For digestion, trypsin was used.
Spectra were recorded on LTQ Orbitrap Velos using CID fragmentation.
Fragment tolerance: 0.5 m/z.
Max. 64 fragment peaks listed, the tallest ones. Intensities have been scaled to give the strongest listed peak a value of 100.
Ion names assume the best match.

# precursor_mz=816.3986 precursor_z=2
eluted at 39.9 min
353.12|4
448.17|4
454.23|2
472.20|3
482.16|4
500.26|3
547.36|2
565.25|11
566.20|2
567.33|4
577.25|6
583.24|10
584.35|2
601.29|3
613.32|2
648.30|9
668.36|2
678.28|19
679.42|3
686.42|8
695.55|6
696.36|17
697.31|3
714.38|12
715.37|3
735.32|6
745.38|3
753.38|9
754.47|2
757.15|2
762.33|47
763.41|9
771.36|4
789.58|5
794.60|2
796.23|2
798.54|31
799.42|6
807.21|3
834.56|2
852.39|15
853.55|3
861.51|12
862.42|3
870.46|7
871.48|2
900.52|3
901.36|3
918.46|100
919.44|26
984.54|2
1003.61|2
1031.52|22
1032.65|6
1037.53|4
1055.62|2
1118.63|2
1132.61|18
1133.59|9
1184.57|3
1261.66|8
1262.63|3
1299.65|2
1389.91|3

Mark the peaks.
918.46 y9, 762.33 y7, 919.44 y9 isotope, 1031.52 y10, 1132.61 y11, 696.36 b7-H2O, 852.39 b9-H2O, 861.51 y8, 714.38 b7, 583.24 b6-H2O, 753.38 b8-H2O, 648.30 y6, 1133.59 y11 isotope, 763.41 y7 isotope, 1261.66 y12, 686.42 a7, 870.46 b9, 1032.65 y10 isotope, 577.25 y5, 448.17 y4, 1037.53 b11-H2O, 771.36 b8, 482.16 b5-H2O, 353.12 b4-H2O, 901.36 y9-NH3, 601.29 b6, 500.26 b5, 862.42 y8 isotope, 853.55 b9-H2O isotope, 1184.57 b12, 715.37 b7 isotope, 1262.63 y12 isotope, 472.20 a5, 900.52 y9-H2O, 745.38 y7-NH3, 1299.65 b13, 754.47 b8-H2O isotope, 1055.62 b11, 984.54 b10, 584.35 b6-H2O isotope, 871.48 b9 isotope

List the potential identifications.
* ELGAETIGVNAEDASR	near certain

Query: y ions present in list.
y4, y5, y6, y7, y8, y9, y10, y11 and y12.

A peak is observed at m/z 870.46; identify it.
mz=870.46; ion=b9; description=the first 9 residues (ELGAETIGV), charge 1+